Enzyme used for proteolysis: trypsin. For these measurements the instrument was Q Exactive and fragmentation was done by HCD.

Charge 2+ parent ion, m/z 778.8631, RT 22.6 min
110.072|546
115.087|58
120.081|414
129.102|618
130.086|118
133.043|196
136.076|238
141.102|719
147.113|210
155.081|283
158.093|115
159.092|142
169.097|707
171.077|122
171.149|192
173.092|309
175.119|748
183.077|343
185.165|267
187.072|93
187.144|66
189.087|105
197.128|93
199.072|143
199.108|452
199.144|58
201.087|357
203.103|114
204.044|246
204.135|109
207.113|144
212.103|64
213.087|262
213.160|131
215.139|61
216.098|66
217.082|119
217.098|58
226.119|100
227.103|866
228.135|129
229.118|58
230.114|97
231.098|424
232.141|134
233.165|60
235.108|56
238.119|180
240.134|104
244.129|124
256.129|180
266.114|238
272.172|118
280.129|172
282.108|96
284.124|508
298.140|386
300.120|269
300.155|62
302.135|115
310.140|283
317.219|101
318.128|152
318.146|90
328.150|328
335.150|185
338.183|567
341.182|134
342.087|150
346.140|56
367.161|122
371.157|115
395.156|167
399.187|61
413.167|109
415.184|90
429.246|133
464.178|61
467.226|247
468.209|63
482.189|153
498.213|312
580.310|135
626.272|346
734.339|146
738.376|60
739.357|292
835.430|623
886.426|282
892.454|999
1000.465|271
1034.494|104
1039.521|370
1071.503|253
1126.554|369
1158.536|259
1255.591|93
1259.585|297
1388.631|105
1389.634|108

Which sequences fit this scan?
APETSANFLQYC(cam)R (confidence 99%)

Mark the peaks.
175.119 y1, 335.150 y2, 498.213 y3, 626.272 y4, 739.357 y5, 886.426 y6, 1000.465 y7, 1071.503 y8, 1158.536 y9, 1259.585 y10, 1388.631 y11, 169.097 b2, 298.140 b3, 399.187 b4, 158.093 y1-NH3, 734.339 y12-H2O++, 280.129 b3-H2O, 468.209 b5-H2O, 141.102 a2, 300.120 ETS-H2O internal, 310.140 PET-H2O internal, 318.128 ETS internal, 328.150 PET internal, 415.184 PETS internal, 120.081 F immonium, 133.043 C(cam) immonium, 136.076 Y immonium, 1389.634 y11 isotope